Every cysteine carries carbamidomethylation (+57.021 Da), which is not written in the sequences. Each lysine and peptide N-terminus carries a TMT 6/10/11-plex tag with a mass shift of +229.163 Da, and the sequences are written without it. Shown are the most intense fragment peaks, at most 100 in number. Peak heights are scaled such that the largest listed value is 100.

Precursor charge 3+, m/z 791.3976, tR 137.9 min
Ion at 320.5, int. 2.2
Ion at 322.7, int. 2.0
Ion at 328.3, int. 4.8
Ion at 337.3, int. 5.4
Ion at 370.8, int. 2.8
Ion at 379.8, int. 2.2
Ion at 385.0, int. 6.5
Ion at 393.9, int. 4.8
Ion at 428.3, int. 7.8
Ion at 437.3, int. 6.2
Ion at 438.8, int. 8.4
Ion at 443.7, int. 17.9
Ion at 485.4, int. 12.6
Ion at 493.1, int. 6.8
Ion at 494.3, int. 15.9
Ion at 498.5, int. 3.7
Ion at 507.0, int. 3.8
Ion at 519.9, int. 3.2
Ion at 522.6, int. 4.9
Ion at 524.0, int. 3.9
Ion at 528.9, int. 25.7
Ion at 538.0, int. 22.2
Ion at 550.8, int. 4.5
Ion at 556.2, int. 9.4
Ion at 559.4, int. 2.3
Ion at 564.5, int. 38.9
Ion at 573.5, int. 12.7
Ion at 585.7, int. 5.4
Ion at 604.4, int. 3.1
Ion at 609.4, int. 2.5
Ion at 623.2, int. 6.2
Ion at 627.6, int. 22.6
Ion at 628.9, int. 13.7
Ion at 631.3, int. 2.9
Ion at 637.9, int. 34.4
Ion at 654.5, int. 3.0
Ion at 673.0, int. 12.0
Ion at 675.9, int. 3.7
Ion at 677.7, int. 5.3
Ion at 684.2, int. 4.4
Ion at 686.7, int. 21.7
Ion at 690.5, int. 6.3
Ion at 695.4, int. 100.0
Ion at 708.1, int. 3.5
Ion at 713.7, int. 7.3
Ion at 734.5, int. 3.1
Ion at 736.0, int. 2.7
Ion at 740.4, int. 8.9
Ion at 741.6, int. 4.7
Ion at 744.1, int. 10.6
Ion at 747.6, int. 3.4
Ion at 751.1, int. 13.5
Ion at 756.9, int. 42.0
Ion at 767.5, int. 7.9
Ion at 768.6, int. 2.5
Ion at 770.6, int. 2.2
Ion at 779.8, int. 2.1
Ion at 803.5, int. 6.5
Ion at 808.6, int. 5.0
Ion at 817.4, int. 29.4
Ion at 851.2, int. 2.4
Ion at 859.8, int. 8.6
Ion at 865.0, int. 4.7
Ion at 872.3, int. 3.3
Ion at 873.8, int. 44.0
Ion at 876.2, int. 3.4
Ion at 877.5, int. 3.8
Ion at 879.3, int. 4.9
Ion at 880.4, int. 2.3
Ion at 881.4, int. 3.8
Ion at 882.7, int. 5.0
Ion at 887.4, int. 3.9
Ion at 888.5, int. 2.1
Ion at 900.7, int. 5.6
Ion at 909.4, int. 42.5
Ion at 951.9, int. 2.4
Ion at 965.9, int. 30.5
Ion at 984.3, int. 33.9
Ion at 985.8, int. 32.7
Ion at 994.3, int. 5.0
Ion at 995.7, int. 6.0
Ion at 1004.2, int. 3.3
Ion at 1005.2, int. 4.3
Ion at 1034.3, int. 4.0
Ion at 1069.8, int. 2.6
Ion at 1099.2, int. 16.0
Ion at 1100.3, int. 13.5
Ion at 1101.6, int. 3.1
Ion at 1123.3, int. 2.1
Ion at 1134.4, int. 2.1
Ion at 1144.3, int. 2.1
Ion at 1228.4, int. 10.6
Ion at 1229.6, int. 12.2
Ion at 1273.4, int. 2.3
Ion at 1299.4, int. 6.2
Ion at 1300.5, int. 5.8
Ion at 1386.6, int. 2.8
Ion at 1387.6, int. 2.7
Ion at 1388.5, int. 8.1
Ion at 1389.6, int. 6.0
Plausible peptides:
1) AHFSISNSAEDPFIAIHAES: very high, 99%
Mods: only the fixed ones
Formula: C103[13C]4H159N26[15N]O34
Cleavages seen: 11 of 19
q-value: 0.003
Measured neutral mass: 2371.171 Da
Residues whose order the peaks leave open: A1-S6, H17-S20
Explained peaks:
y5 556.2
y7 740.4
y8 887.4
y9 984.3
y10 1099.2
y11 1228.4
y12 1299.4
y13 1386.6
y14^2 751.1
b6 872.3
b9 1144.3
b10 1273.4
b11 1388.5
b14^2 873.8
b15^2 909.4
b16^2 965.9
y5-18 538.0
y8+i 888.5
y10+i 1100.3
y12+i 1300.5
y13+i 1387.6
b11+i 1389.6

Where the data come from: The sample is from Homo sapiens. Experimental condition: run type: fraction series; material: hiPSC-derived pancreatic endocrine cells and adult pancreatic islets (mixed in TMT pool); extract: basic pH reversed-phase peptide fraction. Enzyme: trypsin. The measurements used Orbitrap Fusion as the mass spectrometer and CID for fragmentation. Expect fragment mass errors of up to 0.5 m/z.